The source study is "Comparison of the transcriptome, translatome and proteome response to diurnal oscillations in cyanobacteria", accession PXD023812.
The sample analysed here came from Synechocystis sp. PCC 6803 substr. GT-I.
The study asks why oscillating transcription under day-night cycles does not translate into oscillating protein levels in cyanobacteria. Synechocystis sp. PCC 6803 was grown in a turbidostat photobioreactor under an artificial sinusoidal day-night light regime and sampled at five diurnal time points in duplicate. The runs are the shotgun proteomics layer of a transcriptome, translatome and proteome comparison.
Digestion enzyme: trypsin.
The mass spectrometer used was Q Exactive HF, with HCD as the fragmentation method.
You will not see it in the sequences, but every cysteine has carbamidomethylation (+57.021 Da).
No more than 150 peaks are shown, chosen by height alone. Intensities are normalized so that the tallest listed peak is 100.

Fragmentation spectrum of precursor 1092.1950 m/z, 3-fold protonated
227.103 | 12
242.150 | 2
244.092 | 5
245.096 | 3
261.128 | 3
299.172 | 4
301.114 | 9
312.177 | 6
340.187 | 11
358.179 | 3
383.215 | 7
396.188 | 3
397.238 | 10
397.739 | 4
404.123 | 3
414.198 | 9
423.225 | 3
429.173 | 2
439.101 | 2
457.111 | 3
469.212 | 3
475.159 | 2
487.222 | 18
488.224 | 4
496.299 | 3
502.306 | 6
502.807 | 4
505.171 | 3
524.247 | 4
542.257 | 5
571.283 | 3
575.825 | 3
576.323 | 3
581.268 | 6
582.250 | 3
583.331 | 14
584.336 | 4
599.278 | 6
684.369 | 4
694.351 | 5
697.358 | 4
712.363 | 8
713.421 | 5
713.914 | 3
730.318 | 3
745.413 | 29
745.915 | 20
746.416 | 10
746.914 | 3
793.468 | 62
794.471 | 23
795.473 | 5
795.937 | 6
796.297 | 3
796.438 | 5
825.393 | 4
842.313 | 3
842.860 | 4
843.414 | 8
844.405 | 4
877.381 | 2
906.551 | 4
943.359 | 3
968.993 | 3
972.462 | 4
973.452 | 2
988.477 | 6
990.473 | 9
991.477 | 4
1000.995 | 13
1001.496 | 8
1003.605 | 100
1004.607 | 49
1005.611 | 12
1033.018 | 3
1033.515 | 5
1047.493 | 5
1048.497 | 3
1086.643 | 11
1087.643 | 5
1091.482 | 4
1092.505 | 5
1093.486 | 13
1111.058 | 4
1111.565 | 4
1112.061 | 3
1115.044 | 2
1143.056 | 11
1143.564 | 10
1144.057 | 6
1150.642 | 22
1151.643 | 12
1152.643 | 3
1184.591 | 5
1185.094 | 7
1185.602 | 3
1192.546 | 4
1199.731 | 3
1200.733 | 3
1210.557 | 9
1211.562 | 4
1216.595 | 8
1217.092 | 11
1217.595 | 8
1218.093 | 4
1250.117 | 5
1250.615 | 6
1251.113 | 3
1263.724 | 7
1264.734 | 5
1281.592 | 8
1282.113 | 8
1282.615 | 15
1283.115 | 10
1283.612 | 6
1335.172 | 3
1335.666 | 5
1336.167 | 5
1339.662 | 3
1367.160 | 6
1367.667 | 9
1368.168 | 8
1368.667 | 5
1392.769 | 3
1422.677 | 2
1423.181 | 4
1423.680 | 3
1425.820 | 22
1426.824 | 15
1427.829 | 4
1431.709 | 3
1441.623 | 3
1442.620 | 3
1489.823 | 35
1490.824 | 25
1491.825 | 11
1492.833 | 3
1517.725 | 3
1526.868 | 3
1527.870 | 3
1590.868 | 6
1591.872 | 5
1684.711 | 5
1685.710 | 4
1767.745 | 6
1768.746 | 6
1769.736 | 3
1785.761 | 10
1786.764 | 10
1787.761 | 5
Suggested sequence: IGAGDQGLMFGYACNETPELM[+15.9949]PLPISLAHR, 99%
Mods: oxidation on M21
Theoretical neutral mass: 3273.5621 Da
Precursor error: +0.3 ppm
Matched intensity: 90%
Backbone bonds with an ion: 24 of 29
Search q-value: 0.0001
From protein: S-adenosylmethionine synthase (metK, P72871)
Residues: 132-161
Taxon: Synechocystis sp.
Measured neutral mass: 3273.563 Da
Peak assignments:
227.103 → int PE
242.150 → b(3)
244.092 → int DQ
245.096 → int M[+15.9949]P
261.128 → int LM[+15.9949]
299.172 → b(4)
301.114 → int GDQ
312.177 → y(2)
340.187 → int PEL
358.179 → int LM[+15.9949]P
383.215 → y(3)
396.188 → b(5)-H2O
397.238 → y(7)++
397.739 → y(7)++ M+1
404.123 → int CNE
414.198 → b(5)
475.159 → int ACNE
487.222 → int PELM[+15.9949]
488.224 → int PELM[+15.9949] M+1
496.299 → y(4)
502.306 → y(9)++
502.807 → y(9)++ M+1
505.171 → int CNET
524.247 → b(6)-H2O
542.257 → b(6)
571.283 → a(7)
575.825 → y(10)++
576.323 → y(10)++ M+1
581.268 → b(7)-H2O
582.250 → b(7)-NH3
583.331 → y(5)
584.336 → y(5) M+1
599.278 → b(7)
684.369 → a(8)
694.351 → b(8)-H2O
697.358 → int PELM[+15.9949]PL
712.363 → b(8)
745.413 → y(13)++
745.915 → y(13)++ M+1
746.416 → y(13)++ M+2
746.914 → y(13)++ M+3
793.468 → y(7)
794.471 → y(7) M+1
795.473 → y(7) M+2
795.937 → y(14)++
796.438 → y(14)++ M+1
825.393 → b(9)-H2O
906.551 → y(8)
972.462 → b(10)-H2O
973.452 → b(10)-NH3
990.473 → b(10)
991.477 → b(10) M+1
1003.605 → y(9)
1004.607 → y(9) M+1
1005.611 → y(9) M+2
1033.018 → y(18)++
1033.515 → y(18)++ M+1
1047.493 → b(11)
1048.497 → b(11) M+1
1086.643 → y(10)-CH4SO
1087.643 → y(10)-CH4SO M+1
1111.058 → y(20)-CH4SO++
1111.565 → y(20)-CH4SO++ M+1
1112.061 → y(20)-CH4SO++ M+2
1143.056 → y(20)++
1143.564 → y(20)++ M+1
1144.057 → y(20)++ M+2
1150.642 → y(10)
1151.643 → y(10) M+1
1152.643 → y(10) M+2
1184.591 → y(21)-CH4SO++
1185.094 → y(21)-CH4SO++ M+1
1185.602 → y(21)-CH4SO++ M+2
1192.546 → b(12)-H2O
1199.731 → y(11)-CH4SO
1200.733 → y(11)-CH4SO M+1
1210.557 → b(12)
1211.562 → b(12) M+1
1216.595 → y(21)++
1217.092 → y(21)++ M+1
1217.595 → y(21)++ M+2
1218.093 → y(21)++ M+3
1250.117 → y(22)-CH4SO++
1250.615 → y(22)-CH4SO++ M+1
1251.113 → y(22)-CH4SO++ M+2
1263.724 → y(11)
1264.734 → y(11) M+1
1281.592 → b(13)
1282.113 → y(22)++
1282.615 → y(22)++ M+1
1283.115 → y(22)++ M+2
1283.612 → y(22)++ M+3
1335.172 → y(24)-CH4SO++
1335.666 → y(24)-CH4SO++ M+1
1336.167 → y(24)-CH4SO++ M+2
1367.160 → y(24)++
1367.667 → y(24)++ M+1
1368.168 → y(24)++ M+2
1368.667 → y(24)++ M+3
1392.769 → y(12)
1422.677 → y(25)-NH3++
1423.181 → y(25)-NH3++ M+1
1423.680 → y(25)-NH3++ M+2
1425.820 → y(13)-CH4SO
1426.824 → y(13)-CH4SO M+1
1427.829 → y(13)-CH4SO M+2
1441.623 → b(14)
1442.620 → b(14) M+1
1489.823 → y(13)
1490.824 → y(13) M+1
1491.825 → y(13) M+2
1492.833 → y(13) M+3
1526.868 → y(14)-CH4SO
1527.870 → y(14)-CH4SO M+1
1590.868 → y(14)
1591.872 → y(14) M+1
1684.711 → b(16)
1685.710 → b(16) M+1
1767.745 → b(17)-H2O
1768.746 → b(17)-H2O M+1
1769.736 → b(17)-H2O M+2
1785.761 → b(17)
1786.764 → b(17) M+1
1787.761 → b(17) M+2